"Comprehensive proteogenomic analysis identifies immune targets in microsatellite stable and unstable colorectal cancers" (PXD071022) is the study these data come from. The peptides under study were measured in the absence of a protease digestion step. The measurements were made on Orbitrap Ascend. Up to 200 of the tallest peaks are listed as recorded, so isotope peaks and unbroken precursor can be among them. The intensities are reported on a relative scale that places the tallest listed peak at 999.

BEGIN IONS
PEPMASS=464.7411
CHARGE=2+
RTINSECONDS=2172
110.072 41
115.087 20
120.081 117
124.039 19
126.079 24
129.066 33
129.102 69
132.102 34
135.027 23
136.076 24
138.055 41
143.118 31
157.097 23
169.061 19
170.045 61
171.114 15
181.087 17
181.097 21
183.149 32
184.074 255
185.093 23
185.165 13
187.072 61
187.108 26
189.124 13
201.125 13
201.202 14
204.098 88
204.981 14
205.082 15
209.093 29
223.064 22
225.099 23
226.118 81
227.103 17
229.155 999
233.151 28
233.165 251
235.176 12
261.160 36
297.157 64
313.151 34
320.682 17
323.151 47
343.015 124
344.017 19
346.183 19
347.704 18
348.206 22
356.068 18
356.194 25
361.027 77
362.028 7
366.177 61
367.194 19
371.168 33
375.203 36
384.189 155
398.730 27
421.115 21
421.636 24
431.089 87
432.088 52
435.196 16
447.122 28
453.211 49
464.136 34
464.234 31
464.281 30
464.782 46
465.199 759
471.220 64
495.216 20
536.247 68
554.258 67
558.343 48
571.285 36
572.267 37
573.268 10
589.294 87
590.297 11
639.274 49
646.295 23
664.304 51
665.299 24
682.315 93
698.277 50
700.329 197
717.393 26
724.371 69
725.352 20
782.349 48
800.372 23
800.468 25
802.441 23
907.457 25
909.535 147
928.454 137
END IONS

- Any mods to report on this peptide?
  No, none to report.

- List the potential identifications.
  QPASTSQPL
Conf.: 95%

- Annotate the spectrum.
  y2 at 229.16 | b7 at 700.33 | b4 at 384.19 | b7-H2O at 682.32 | b2 at 226.12 | b6-H2O at 554.26 | b3 at 297.16 | b4-H2O at 366.18 | b6 at 572.27 | y1 at 132.10 | int. SQP at 313.15 | b2-NH3 at 209.09 | a4 at 356.19 | b6 iso1 at 573.27